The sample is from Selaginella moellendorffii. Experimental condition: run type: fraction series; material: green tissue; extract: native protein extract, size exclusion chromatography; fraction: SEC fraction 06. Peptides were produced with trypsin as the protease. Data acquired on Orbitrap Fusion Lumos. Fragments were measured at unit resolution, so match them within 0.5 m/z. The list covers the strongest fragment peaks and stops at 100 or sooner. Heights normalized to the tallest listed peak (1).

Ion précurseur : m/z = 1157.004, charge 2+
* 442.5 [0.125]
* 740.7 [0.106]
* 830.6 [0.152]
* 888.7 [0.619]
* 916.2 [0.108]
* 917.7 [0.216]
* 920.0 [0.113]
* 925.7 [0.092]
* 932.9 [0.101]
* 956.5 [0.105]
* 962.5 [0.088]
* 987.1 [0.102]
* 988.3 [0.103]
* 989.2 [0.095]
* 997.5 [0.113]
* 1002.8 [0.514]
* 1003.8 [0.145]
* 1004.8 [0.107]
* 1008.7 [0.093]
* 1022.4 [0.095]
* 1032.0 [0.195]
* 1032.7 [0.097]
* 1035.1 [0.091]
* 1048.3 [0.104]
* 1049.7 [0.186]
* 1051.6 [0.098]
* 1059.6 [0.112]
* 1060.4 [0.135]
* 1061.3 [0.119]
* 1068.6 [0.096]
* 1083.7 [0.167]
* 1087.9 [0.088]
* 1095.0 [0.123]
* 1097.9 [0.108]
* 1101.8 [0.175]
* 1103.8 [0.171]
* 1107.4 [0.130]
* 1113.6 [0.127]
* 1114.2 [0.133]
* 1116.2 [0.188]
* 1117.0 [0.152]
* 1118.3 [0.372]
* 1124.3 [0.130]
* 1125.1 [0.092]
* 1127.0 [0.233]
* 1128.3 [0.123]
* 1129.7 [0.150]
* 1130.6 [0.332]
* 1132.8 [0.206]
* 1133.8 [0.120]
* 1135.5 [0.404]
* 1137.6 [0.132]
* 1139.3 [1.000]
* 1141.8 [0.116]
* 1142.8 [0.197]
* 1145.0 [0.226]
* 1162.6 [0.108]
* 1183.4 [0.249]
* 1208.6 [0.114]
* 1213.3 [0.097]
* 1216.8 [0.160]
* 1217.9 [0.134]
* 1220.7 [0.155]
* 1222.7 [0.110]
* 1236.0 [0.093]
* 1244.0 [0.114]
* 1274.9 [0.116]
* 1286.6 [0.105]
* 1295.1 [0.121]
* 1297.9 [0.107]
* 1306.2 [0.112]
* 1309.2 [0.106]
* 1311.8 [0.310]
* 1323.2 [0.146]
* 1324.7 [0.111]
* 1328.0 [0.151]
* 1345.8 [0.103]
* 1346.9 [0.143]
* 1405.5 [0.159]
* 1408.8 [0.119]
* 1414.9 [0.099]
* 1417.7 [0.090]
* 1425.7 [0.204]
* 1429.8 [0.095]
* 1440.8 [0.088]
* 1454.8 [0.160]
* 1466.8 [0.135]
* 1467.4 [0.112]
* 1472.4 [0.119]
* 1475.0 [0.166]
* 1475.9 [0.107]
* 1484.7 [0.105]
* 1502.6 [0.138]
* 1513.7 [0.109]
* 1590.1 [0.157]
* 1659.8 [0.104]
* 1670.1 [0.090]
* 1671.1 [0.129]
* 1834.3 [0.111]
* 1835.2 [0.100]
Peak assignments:
y4: 442.5
y8: 888.7
y9: 1002.8
y10: 1101.8
y11: 1216.8
y12: 1345.8
y13: 1475.0
y16++: 917.7
b11: 1311.8
b12: 1425.7
b12-NH3: 1408.8
y9 13C: 1003.8
y11 13C: 1217.9
y13 13C: 1475.9
Best candidate: YDSNPFDEEDVNPFSDPAVR
P(correct): 99%
Chemical formula: C101H141N25O38; Monoisotopic mass: 2311.9869 Da; Explained intensity: 20%; Bond coverage: 8 of 19; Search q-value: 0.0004; Measured neutral mass: 2311.993 Da